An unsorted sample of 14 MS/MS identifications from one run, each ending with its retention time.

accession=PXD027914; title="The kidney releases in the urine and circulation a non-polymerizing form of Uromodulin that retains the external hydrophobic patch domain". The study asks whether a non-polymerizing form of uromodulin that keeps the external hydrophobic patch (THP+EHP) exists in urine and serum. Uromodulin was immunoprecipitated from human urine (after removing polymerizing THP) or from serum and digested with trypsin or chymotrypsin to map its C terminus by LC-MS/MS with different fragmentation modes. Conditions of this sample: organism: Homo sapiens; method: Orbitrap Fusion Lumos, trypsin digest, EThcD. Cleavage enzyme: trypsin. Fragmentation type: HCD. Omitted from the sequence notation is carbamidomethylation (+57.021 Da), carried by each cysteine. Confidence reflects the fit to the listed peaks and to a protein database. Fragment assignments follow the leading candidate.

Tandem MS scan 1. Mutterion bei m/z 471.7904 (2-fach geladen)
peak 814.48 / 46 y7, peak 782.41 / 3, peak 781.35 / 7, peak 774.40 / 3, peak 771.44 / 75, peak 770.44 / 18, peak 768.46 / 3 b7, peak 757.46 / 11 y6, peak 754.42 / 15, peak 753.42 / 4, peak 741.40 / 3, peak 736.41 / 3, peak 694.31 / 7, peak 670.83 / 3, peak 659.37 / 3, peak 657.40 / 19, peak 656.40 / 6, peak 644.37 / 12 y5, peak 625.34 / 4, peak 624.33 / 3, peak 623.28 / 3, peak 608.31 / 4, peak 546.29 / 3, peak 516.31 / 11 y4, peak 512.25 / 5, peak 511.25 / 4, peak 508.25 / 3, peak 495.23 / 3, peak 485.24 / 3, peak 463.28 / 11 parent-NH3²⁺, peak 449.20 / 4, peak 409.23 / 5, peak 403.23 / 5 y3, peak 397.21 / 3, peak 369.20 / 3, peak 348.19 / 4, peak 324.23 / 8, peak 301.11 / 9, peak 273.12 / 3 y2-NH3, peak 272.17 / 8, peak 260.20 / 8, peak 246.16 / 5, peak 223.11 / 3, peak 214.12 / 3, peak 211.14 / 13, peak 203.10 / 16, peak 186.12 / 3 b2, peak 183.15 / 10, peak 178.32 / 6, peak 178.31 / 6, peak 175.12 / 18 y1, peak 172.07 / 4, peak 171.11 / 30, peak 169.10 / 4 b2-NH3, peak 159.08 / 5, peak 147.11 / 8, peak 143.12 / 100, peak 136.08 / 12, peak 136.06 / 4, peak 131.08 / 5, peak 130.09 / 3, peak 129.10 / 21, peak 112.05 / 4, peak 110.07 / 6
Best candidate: KGLQLLDR
Reliability: 0.99
Another precursor seems to contribute: YSADFDAR, charge 2, m/z 472.71; its peaks: 246.16 (y2); 508.25 (y4); 623.28 (y5); 694.31 (y6); 781.35 (y7)
Eluted at 29.9 min

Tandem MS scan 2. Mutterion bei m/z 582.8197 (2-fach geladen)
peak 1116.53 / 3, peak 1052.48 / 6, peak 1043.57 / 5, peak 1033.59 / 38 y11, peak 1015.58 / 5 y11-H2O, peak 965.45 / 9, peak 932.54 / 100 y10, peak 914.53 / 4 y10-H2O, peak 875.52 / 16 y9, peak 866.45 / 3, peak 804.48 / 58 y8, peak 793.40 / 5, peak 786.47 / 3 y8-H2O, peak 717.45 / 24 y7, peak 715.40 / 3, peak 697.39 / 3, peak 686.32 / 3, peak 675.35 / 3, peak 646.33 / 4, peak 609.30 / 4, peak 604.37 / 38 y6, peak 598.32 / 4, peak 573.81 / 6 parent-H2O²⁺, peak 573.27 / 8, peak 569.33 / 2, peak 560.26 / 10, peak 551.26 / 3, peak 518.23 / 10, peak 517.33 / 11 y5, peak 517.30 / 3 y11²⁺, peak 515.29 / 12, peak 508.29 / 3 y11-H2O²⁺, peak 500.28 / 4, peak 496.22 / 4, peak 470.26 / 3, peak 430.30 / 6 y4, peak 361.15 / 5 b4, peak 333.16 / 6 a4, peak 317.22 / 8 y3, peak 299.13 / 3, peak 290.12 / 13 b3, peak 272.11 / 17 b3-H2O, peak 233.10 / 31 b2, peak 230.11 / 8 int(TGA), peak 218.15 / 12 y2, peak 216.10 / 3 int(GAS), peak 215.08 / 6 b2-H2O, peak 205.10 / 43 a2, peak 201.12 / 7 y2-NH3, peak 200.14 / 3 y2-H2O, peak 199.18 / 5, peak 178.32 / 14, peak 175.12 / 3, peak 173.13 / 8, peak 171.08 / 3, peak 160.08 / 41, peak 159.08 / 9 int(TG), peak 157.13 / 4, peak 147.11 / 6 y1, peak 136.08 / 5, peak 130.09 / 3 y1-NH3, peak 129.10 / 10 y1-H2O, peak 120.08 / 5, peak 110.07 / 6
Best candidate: MTGASLSSLVAK
Reliability: 0.99
Eluted at 64.8 min

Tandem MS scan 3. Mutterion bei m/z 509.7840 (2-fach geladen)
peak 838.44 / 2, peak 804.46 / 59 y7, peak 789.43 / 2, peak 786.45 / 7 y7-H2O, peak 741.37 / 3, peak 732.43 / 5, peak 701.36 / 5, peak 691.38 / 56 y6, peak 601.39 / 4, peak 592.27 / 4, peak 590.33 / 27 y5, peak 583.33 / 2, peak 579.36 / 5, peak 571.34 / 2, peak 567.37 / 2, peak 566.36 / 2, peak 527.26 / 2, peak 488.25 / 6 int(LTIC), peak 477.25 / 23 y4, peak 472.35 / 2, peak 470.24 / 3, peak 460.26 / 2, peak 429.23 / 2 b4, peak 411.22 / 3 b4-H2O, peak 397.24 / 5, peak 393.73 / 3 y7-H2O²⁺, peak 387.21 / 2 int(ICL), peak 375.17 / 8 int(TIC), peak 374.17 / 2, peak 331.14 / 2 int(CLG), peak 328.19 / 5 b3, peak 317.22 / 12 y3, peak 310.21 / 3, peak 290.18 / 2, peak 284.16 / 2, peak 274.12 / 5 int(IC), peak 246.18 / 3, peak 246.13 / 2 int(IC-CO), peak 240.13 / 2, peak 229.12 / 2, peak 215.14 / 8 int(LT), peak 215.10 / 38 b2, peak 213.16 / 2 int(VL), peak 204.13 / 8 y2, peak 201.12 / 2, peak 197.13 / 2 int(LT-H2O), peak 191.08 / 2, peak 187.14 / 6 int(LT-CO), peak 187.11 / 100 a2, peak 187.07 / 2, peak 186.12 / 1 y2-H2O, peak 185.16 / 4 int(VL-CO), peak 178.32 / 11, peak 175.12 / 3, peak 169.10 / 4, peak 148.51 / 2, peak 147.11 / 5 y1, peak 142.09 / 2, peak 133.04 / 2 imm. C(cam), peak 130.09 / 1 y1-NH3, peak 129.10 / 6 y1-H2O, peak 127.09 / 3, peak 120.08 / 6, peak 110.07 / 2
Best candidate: DVLTICLGK
Reliability: 0.99
Eluted at 83.6 min

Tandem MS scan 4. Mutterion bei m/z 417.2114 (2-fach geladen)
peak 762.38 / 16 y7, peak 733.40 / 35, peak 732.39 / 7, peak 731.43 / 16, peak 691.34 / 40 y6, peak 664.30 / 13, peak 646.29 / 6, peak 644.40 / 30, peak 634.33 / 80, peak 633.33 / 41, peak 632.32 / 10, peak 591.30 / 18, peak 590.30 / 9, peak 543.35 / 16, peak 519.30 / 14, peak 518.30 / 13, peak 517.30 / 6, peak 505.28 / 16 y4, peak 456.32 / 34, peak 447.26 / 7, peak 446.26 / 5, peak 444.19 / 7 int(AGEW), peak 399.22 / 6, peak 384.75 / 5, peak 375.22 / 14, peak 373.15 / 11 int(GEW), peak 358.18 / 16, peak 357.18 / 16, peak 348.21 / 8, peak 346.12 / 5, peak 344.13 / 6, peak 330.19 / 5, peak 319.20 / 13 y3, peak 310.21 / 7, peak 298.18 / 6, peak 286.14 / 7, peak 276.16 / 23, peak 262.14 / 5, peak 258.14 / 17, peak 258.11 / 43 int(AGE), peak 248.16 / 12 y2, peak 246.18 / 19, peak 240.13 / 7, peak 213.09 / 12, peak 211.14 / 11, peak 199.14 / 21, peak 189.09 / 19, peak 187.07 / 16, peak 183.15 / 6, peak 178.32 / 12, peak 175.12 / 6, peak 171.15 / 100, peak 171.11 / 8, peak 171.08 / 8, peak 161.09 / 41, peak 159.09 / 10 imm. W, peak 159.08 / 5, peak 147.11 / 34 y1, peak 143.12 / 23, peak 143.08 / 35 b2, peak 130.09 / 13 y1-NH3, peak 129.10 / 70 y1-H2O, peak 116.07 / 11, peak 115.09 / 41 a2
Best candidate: AAGEWATK
Reliability: 0.99
Another precursor seems to contribute: VVDAAVEK, charge 2, m/z 415.74; its peaks: 199.14 (b2); 276.16 (y2); 375.22 (y3); 446.26 (y4); 517.30 (y5); 632.32 (y6)
Eluted at 11.5 min

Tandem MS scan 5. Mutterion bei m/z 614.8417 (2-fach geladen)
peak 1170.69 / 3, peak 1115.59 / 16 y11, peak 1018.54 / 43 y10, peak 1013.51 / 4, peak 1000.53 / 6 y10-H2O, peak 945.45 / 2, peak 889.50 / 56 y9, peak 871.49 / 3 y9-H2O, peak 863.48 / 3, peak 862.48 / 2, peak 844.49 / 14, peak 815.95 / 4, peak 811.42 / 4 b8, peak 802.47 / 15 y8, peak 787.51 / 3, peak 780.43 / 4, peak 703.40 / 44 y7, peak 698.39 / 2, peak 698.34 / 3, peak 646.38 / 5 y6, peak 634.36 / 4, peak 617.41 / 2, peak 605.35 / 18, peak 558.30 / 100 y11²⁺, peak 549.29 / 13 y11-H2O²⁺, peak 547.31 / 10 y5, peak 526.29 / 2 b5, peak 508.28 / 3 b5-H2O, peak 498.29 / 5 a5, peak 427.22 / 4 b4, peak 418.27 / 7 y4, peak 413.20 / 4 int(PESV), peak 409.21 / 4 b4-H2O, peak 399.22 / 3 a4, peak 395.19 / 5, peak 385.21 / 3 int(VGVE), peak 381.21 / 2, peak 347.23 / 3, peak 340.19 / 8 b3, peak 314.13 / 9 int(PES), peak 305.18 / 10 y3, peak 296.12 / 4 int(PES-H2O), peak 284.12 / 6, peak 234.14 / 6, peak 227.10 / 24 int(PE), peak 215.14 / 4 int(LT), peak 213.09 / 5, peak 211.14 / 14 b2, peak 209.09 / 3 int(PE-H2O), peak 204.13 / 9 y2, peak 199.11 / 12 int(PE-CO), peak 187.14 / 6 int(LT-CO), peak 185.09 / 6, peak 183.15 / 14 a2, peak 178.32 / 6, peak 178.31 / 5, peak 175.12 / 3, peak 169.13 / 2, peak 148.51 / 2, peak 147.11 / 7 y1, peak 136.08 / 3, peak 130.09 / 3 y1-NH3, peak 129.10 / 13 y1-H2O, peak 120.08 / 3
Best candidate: LPESVGVELTGK
Reliability: 0.99
Eluted at 64.7 min

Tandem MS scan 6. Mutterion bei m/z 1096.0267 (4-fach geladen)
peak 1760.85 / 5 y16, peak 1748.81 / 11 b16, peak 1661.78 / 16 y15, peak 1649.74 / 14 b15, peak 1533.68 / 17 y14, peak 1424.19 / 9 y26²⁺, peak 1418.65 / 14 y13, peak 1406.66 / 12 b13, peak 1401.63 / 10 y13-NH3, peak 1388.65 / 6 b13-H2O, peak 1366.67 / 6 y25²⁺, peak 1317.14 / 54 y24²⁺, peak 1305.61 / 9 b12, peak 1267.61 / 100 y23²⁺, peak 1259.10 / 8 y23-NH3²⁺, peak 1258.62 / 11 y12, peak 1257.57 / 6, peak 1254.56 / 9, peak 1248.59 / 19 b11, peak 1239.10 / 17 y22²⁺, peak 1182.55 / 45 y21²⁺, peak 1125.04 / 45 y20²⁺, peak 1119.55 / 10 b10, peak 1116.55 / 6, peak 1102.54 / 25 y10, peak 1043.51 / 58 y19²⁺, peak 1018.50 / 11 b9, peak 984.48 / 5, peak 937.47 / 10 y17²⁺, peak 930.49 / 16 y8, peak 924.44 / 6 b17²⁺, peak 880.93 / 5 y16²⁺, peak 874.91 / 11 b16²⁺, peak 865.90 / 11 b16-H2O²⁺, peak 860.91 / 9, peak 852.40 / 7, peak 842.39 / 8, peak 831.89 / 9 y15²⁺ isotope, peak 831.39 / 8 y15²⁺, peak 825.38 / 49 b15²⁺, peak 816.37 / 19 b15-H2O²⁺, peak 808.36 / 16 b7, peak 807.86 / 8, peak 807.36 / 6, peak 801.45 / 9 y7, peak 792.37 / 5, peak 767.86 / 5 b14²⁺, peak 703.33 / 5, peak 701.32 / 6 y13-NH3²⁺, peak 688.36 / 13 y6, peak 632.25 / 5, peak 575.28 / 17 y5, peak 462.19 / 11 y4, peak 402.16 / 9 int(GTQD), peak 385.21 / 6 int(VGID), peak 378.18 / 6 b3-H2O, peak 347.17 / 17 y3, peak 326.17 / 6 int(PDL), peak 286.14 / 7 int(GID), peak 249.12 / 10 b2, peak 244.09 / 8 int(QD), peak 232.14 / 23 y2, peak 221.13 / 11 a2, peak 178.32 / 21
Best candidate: FTFSTSHPLTEGTQDVVGIDYPDLVKDCGVGDELLLDDGR
Reliability: 0.99
Eluted at 153.9 min

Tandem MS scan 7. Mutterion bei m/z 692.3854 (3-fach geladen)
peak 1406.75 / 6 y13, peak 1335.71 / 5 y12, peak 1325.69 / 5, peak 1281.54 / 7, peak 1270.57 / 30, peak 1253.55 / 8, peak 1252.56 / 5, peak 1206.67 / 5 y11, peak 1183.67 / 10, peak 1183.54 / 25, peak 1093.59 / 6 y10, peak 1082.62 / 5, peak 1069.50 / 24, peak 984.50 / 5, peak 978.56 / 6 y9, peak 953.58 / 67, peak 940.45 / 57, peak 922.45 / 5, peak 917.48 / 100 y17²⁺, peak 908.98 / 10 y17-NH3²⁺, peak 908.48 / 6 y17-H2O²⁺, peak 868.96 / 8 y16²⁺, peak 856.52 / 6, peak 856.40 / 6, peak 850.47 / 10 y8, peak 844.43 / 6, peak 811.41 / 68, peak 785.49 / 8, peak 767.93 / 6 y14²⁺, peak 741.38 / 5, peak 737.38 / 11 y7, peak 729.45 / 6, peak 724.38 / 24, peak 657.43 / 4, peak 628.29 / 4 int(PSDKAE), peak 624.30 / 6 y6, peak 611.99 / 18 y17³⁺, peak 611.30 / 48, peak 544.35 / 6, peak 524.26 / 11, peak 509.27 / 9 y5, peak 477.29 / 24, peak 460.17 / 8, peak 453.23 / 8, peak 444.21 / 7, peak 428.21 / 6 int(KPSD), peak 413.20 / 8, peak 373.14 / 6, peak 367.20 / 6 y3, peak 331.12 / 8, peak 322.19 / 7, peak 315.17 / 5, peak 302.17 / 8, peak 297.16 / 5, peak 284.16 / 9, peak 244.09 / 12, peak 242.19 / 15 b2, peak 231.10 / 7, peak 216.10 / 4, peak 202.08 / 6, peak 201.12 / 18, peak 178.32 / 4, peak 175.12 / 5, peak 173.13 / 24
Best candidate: LKPSDKAELDKLLDAAGYK
Reliability: 0.99
Another precursor seems to contribute: ISNEESISAMFR, charge 2, m/z 692.33; its peaks: 175.12 (y1); 201.12 (b2); 315.17 (b3); 322.19 (y2); 444.21 (b4); 453.23 (y3); 524.26 (y4); 611.30 (y5); 724.38 (y6); 811.41 (y7); 940.45 (y8); 1069.50 (y9); 1183.54 (y10); 1270.57 (y11)
Eluted at 80.5 min

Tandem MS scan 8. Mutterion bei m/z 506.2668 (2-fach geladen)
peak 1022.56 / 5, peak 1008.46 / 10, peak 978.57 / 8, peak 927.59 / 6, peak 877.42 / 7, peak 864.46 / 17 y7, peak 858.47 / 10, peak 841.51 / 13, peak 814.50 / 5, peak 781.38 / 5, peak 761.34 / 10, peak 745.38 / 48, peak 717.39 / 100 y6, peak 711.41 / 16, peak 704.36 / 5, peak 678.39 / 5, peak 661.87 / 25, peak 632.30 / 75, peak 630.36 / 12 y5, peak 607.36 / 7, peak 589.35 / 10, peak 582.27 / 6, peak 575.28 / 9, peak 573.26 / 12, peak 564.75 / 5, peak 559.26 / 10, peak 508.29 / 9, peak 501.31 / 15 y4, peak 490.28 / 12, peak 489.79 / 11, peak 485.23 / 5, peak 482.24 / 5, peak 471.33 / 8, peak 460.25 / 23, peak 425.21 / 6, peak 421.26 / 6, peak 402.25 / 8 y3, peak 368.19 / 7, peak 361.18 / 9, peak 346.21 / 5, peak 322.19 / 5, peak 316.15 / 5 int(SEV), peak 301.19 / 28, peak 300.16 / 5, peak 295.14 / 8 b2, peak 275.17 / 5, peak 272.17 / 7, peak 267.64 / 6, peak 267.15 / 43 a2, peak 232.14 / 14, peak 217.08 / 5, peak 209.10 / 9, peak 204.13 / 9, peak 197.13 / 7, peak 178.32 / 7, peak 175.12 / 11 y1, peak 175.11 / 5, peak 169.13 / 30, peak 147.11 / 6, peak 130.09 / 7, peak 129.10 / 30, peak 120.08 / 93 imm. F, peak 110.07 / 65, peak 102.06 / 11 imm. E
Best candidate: FFSEVVQR
Reliability: 0.99
Another precursor seems to contribute: HALVSVFEGNDAAGK, charge 3, m/z 505.59; its peaks: 147.11 (y1); 204.13 (y2); 209.10 (b2); 275.17 (y3); 322.19 (b3); 346.21 (y4); 421.26 (b4); 508.29 (b5); 575.28 (y6); 607.36 (b6); 632.30 (y7); 761.34 (y8)
Eluted at 51.9 min

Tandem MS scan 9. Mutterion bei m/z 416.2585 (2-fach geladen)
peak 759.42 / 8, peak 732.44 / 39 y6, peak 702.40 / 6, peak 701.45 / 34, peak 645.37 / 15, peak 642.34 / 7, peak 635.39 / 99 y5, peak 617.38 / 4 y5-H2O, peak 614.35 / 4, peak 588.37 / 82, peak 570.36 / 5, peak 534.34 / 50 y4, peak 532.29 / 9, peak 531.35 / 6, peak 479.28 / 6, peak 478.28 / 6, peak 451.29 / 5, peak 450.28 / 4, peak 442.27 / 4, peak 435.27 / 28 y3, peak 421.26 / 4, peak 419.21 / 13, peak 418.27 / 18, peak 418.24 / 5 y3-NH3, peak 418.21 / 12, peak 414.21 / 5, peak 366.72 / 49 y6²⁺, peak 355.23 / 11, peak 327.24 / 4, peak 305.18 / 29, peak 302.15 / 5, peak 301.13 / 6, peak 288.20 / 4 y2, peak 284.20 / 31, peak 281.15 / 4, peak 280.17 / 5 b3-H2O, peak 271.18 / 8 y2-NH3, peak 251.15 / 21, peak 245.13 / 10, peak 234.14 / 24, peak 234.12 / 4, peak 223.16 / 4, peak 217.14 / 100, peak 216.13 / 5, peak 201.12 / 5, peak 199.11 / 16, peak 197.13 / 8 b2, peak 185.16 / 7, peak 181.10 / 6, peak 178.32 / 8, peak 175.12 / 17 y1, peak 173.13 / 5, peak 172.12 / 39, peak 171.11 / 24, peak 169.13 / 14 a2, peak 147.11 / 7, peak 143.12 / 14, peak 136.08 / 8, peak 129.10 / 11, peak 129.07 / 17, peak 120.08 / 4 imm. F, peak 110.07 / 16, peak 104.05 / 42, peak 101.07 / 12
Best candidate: VPTVFLR
Reliability: 0.99
Another precursor seems to contribute: MLGLLASK, charge 2, m/z 416.75; its peaks: 147.11 (y1); 234.14 (y2); 245.13 (b2); 302.15 (b3); 305.18 (y3); 418.27 (y4); 531.35 (y5); 588.37 (y6); 701.45 (y7)
Eluted at 57.5 min

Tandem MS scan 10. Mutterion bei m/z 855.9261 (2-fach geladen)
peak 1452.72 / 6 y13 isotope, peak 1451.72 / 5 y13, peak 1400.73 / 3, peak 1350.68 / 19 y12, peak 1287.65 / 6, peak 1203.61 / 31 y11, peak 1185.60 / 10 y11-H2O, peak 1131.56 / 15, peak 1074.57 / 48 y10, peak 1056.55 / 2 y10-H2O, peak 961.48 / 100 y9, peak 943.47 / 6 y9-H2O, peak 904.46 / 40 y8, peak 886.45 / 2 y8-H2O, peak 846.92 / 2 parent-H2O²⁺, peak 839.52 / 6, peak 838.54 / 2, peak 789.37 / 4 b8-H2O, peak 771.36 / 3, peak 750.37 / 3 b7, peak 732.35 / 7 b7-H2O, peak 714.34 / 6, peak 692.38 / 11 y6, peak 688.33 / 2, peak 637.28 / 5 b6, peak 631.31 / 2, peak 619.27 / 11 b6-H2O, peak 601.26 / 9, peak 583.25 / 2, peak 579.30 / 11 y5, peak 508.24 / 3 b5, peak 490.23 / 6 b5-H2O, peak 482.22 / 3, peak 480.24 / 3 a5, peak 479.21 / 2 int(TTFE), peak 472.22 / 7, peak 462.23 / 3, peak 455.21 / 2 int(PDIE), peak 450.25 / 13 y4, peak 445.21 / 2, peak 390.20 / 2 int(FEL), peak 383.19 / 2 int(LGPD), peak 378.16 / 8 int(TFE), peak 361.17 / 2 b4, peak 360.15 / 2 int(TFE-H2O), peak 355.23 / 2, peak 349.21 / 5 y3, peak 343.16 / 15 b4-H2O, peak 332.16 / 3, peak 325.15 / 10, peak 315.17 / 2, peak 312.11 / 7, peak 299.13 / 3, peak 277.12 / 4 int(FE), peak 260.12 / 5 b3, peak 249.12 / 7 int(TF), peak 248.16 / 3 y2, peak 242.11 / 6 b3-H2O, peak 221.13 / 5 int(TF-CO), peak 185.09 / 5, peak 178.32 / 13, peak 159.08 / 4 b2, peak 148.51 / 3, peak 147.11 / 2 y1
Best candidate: TGTTFELGPDIETTTK
Reliability: 0.99
Eluted at 84.5 min

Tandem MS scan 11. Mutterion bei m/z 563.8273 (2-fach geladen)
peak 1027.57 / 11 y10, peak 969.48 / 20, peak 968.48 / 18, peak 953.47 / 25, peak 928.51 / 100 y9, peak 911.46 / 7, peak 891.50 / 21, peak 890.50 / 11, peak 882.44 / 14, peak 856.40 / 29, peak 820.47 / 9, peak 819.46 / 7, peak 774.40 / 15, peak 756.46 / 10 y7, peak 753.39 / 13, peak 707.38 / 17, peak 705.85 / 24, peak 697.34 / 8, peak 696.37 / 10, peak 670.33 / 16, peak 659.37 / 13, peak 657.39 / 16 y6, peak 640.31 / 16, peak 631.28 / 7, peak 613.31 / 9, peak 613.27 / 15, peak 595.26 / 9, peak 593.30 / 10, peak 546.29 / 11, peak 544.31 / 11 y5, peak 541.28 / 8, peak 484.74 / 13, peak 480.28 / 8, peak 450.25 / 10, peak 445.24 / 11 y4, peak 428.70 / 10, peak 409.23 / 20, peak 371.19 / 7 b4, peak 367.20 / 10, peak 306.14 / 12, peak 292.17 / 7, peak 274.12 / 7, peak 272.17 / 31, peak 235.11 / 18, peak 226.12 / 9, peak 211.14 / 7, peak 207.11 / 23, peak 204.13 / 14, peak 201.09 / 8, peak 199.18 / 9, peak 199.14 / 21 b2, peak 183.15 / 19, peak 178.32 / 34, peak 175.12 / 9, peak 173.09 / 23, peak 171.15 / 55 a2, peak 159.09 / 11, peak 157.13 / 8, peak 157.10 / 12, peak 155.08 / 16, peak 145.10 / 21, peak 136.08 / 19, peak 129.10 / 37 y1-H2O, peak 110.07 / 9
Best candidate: VVGDVLVNSPK
Reliability: 0.99
Another precursor seems to contribute: ATAELCIYKG, charge 2, m/z 563.28; its peaks: 173.09 (b2); 204.13 (y2); 367.20 (y3); 480.28 (y4); 640.31 (y5); 753.39 (y6); 882.44 (y7); 953.47 (y8)
Eluted at 49.5 min

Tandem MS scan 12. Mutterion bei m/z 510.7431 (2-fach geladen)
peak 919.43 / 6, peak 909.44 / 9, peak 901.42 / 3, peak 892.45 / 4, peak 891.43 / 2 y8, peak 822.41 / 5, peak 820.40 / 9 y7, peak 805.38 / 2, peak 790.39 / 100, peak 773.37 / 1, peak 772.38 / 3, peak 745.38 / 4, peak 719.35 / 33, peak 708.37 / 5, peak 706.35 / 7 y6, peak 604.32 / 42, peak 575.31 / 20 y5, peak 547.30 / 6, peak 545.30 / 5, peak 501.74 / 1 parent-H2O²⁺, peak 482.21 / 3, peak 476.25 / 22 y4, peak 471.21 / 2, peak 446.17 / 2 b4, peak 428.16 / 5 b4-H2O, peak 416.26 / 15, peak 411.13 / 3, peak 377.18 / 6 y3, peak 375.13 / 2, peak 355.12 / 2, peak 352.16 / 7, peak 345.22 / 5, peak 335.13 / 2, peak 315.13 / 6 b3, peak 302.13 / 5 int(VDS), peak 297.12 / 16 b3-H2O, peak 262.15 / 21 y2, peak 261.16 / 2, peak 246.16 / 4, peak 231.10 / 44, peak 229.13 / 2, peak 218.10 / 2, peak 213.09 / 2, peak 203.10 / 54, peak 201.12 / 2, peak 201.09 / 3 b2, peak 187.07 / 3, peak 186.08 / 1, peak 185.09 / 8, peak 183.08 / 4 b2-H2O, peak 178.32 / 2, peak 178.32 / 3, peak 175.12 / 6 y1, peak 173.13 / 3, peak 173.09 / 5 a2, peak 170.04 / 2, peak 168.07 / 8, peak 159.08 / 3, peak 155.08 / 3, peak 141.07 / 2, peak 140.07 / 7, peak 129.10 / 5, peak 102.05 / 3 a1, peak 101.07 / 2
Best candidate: EANMVVDSR
Reliability: 0.99
Eluted at 18.5 min

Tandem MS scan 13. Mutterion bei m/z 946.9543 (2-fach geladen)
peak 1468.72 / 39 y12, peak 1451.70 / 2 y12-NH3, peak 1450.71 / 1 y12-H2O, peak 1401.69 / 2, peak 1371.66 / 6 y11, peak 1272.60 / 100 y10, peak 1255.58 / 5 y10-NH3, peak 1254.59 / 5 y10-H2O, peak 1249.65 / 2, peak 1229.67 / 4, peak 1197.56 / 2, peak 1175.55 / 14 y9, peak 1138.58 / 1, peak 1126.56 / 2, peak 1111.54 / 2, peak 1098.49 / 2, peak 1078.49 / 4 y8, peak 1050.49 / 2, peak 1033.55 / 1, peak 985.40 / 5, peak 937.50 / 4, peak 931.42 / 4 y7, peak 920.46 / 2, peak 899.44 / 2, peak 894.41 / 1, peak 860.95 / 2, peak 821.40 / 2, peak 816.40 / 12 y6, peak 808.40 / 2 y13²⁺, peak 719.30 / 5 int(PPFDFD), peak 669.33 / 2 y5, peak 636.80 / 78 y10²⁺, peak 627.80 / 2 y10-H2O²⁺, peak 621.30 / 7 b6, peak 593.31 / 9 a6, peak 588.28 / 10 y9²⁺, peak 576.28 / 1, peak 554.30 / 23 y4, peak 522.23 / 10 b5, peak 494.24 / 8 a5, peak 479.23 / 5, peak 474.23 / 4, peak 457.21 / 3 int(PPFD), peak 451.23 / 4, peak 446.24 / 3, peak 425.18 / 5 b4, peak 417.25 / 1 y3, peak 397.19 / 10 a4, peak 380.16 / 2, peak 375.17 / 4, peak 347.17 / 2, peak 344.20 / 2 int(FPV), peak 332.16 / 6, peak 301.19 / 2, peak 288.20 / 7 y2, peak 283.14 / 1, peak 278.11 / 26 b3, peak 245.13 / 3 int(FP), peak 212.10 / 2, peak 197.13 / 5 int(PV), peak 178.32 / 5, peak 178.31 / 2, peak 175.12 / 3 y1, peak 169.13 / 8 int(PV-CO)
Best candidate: GGYFPVPPFDFDHEIR
Reliability: 0.99
Eluted at 126.3 min

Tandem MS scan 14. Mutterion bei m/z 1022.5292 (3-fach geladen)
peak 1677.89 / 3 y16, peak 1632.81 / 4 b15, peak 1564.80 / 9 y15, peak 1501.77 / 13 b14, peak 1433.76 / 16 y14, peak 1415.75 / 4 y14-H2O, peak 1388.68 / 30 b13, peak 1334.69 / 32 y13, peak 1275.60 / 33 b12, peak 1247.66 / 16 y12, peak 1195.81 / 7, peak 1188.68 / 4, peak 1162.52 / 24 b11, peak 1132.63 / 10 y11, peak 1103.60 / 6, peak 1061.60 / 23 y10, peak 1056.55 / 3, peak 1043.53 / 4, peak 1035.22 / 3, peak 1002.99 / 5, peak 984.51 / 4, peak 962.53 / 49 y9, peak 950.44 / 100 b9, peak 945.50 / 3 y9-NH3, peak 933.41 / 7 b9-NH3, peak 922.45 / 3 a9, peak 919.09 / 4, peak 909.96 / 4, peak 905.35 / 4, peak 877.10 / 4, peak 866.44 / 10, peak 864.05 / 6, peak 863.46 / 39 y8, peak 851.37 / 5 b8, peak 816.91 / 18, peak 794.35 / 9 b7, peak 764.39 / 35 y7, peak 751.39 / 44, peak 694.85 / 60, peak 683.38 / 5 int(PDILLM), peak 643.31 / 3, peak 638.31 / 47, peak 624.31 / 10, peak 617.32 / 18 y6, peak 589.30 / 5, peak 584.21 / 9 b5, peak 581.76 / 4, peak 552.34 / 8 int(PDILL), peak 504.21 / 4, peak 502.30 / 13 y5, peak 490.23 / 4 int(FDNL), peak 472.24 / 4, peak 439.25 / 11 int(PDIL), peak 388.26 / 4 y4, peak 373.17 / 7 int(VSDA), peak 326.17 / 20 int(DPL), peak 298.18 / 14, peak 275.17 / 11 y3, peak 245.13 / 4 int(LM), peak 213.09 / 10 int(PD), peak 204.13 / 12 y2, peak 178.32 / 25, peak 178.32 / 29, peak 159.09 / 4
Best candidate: CPNPDPLGVPDILLMVSDAVVVFDNLAGK
Reliability: 0.90
Alternative assignments: PCNPDPLGVPDILLMVSDAVVVFDNLAGK, 0.10
The peaks leave doubt about the order of one residue pair.
Eluted at 169.5 min